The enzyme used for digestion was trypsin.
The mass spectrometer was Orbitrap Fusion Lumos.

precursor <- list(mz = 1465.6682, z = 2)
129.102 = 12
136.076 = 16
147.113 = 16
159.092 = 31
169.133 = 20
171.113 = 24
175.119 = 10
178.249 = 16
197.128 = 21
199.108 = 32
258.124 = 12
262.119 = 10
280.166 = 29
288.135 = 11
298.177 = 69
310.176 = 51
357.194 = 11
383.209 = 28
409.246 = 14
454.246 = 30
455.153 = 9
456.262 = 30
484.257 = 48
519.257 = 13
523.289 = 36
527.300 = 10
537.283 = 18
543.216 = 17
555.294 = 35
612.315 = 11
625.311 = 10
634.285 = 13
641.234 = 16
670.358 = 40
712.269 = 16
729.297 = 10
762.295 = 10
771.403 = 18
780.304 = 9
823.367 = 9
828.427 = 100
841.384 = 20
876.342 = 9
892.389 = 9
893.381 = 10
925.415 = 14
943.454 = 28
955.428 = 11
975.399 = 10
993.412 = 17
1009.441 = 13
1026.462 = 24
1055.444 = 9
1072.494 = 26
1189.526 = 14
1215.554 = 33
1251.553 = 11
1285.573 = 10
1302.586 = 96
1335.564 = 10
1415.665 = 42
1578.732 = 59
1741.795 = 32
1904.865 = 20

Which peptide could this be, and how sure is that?
1. TPVWAGNDNAYYYLSE[+14.0157]EDGTFNVYK [85%]

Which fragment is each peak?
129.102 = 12 y1-H2O+
136.076 = 16 imm Y
147.113 = 16 y1+
159.092 = 31 imm W
169.133 = 20 int. PV-CO
171.113 = 24 a2+
175.119 = 10 unassigned
178.249 = 16 unassigned
197.128 = 21 int. PV
199.108 = 32 b2+
258.124 = 12 int. WA
262.119 = 10 int. FN
280.166 = 29 b3-H2O+
288.135 = 11 unassigned
298.177 = 69 b3+
310.176 = 51 y2+
357.194 = 11 int. VWA
383.209 = 28 int. PVW
409.246 = 14 y3+
454.246 = 30 int. PVWA
455.153 = 9 unassigned
456.262 = 30 a4+
484.257 = 48 b4+
519.257 = 13 unassigned
523.289 = 36 y4+
527.300 = 10 a5+
537.283 = 18 b5-H2O+
543.216 = 17 unassigned
555.294 = 35 b5+
612.315 = 11 b6+
625.311 = 10 int. PVWAGN
634.285 = 13 unassigned
641.234 = 16 unassigned
670.358 = 40 y5+
712.269 = 16 unassigned
729.297 = 10 unassigned
762.295 = 10 unassigned
771.403 = 18 y6+
780.304 = 9 unassigned
823.367 = 9 b8-H2O+
828.427 = 100 y7+
841.384 = 20 b8+
876.342 = 9 unassigned
892.389 = 9 unassigned
893.381 = 10 unassigned
925.415 = 14 unassigned
943.454 = 28 y8+
955.428 = 11 b9+
975.399 = 10 unassigned
993.412 = 17 unassigned
1009.441 = 13 b10-NH3+
1026.462 = 24 b10+
1055.444 = 9 unassigned
1072.494 = 26 y9+
1189.526 = 14 b11+
1215.554 = 33 y10+
1251.553 = 11 unassigned
1285.573 = 10 unassigned
1302.586 = 96 y11+
1335.564 = 10 b12-NH3+
1415.665 = 42 y12+
1578.732 = 59 y13+
1741.795 = 32 y14+
1904.865 = 20 y15+

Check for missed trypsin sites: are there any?
No missed sites.